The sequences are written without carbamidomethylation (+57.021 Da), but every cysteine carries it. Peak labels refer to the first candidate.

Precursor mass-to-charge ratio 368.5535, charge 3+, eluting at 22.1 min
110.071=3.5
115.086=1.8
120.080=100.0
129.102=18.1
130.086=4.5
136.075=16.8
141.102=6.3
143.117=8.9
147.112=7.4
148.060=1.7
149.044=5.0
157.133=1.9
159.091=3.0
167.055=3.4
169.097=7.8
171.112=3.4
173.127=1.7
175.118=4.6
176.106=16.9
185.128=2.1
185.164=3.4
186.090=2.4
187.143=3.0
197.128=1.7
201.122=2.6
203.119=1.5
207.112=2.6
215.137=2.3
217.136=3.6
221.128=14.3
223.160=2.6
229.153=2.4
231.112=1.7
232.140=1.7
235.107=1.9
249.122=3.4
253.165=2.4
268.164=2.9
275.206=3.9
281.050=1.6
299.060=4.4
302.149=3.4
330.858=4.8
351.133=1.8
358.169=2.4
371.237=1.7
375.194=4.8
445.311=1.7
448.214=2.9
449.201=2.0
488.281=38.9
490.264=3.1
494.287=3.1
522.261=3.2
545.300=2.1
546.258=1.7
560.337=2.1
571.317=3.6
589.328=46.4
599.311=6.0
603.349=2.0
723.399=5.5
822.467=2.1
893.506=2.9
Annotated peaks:
- 147.112: y1
- 275.206: y2
- 445.311: y4
- 223.160: y4^2
- 560.337: y5
- 723.399: y6
- 822.467: y7
- 893.506: y8
- 330.858: y9^3
- 129.102: y1-H2O
- 130.086: y1-NH3
- 136.075: Y immonium
Best candidate: IPAVYDAVKK
Match probability: 90%
PTMs: none
Error: +0.0 ppm
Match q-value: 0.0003
Residues the ladder does not order: A7-V8

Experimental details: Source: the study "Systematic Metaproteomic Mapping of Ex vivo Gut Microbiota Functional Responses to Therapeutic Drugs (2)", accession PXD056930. Experimental condition: organism: human gut metagenome; material: feces (ex vivo cultured gut microbiota). The protease used was trypsin. Instrument used: Orbitrap Exploris 480. Fragmentation used: HCD.